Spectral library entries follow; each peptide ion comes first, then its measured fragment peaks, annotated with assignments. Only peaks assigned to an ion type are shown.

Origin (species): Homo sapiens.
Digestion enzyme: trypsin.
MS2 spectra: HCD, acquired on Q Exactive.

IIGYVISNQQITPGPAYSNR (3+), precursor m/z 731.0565
155.082 = 10.0 [int PG]
171.113 = 6.2 [int IG]
175.119 = 16.4 [y1]
199.181 = 27.6 [a2]
201.123 = 6.3 [int IS]
227.175 = 14.5 [b2]
284.197 = 7.6 [b3]
320.161 = 8.2 [int GYV]
354.178 = 12.5 [y6^2]
431.214 = 17.2 [y8^2]
433.245 = 12.5 [int IGYV]
539.255 = 8.2 [y4]
546.333 = 10.6 [b5]
610.292 = 8.4 [y5]
707.346 = 15.7 [y6]
764.369 = 21.0 [y7]
844.400 = 6.3 [y8-NH3]
861.421 = 100.0 [y8]
962.467 = 28.3 [y9]
1075.544 = 12.4 [y10]
Chance of being right: 0.99